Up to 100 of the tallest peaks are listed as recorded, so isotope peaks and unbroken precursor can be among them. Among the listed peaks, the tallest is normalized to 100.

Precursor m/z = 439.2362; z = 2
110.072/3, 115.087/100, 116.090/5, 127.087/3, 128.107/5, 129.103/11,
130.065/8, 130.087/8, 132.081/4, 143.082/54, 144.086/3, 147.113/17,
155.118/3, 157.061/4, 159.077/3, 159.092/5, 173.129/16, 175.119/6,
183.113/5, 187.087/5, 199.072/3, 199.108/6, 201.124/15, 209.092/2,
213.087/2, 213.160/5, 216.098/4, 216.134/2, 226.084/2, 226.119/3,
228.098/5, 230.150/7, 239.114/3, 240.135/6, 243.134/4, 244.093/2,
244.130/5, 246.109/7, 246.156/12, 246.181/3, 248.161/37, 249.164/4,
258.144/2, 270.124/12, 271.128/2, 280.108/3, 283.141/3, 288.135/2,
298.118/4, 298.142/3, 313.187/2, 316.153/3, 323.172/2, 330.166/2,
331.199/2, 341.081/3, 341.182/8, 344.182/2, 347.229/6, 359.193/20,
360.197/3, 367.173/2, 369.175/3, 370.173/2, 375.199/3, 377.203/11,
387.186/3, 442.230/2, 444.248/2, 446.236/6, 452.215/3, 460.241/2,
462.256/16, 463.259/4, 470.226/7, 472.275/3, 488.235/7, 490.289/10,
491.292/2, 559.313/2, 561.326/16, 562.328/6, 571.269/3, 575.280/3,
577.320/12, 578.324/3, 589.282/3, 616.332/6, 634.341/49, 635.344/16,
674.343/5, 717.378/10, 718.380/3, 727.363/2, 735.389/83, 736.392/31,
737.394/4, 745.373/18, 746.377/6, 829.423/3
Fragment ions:
* 147.11 = y1+ +K
* 248.16 = y2+ +T
* 377.20 = y3+ +E
* 490.29 = y4+ +L
* 577.32 = y5+ +S
* 634.34 = y6+ +G
* 735.39 = y7+ +T
* 143.08 = b1+ +(+43.01)-V
* 244.13 = b2+ +T
* 129.10 = y1-H2O+
* 130.09 = y1-NH3+
* 230.15 = y2-H2O+
* 359.19 = y3-H2O+
* 472.28 = y4-H2O+
* 559.31 = y5-H2O+
* 616.33 = y6-H2O+
* 717.38 = y7-H2O+
* 226.12 = b2-H2O+
* 283.14 = b3-H2O+
* 370.17 = b4-H2O+
* 115.09 = a1+
* 216.13 = a2+
* 159.08 = int(TG)
* 173.13 = int(SL-CO)
* 183.11 = int(SL-H2O)
* 201.12 = int(SL)
* 228.10 = int(TGS-H2O)
* 240.14 = int(GSL-H2O)
* 243.13 = int(LE)
* 246.11 = int(TGS)
* 258.14 = int(GSL)
* 330.17 = int(SLE)
* 344.18 = int(LET)
* 387.19 = int(GSLE)
* 116.09 = a1+ isotope
* 144.09 = b1+ isotope
* 249.16 = y2+ isotope
* 360.20 = y3-H2O+ isotope
* 491.29 = y4+ isotope
* 578.32 = y5+ isotope
* 635.34 = y6+ isotope
* 718.38 = y7-H2O+ isotope
* 736.39 = y7+ isotope
* 737.39 = y7+ 2nd isotope
Ranked matches:
1. (+43.01)-VTGSLETK (prob. 0.99)
Chemical formula: C36H64N10O15
Bonds covered: 7 of 7
Protein's organism: Homo sapiens
Precursor neutral mass: 876.458 Da
Order not shown by the fragments: none

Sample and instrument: organism=Homo sapiens. The sample: strain: HEK293T; material: cells; method: Q Exactive, data-dependent MS/MS. Protein cleavage by trypsin. MS2 fragmentation method: HCD.